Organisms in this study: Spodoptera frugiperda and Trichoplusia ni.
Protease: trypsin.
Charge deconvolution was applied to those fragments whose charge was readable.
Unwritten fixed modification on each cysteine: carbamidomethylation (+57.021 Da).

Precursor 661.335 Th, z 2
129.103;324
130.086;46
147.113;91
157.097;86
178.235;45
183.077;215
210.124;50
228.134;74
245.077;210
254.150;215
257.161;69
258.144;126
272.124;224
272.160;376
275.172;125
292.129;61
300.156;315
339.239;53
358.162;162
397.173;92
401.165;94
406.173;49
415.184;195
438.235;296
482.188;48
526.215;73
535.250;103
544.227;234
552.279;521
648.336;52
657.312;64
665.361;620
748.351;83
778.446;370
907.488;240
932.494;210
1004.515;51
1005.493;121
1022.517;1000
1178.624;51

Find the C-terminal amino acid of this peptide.
Lysine, written K.

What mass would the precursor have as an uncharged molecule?
Result 1320.655 Da; calc: (m/z − 1.00728) × 2.

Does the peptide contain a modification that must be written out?
Yes. To report: acetylation on the N-terminus.

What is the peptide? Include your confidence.
- [Acetyl]-TGVDEIINYQK, probability 0.99

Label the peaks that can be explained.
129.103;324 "y1-H2O"
130.086;46 "y1-NH3"
147.113;91 "y1"
157.097;86 "int. GV"
178.235;45 "none"
183.077;215 "b2-H2O"
210.124;50 "none"
228.134;74 "int. IN"
245.077;210 "int. DE"
254.150;215 "none"
257.161;69 "y2-H2O"
258.144;126 "y2-NH3"
272.124;224 "int. GVD"
272.160;376 "a3"
275.172;125 "y2"
292.129;61 "int. YQ"
300.156;315 "b3"
339.239;53 "none"
358.162;162 "int. DEI"
397.173;92 "b4-H2O"
401.165;94 "int. GVDE"
406.173;49 "int. NYQ"
415.184;195 "b4"
438.235;296 "y3"
482.188;48 "none"
526.215;73 "b5-H2O"
535.250;103 "y4-NH3"
544.227;234 "b5"
552.279;521 "y4"
648.336;52 "y5-NH3"
657.312;64 "b6"
665.361;620 "y5"
748.351;83 "none"
778.446;370 "y6"
907.488;240 "y7"
932.494;210 "none"
1004.515;51 "y8-H2O"
1005.493;121 "y8-NH3"
1022.517;1000 "y8"
1178.624;51 "none"

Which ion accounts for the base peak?
m/z 1022.517 represents y8, namely the last 8 residues (DEIINYQK), charge 1+.

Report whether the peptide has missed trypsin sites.
Missed sites: 0.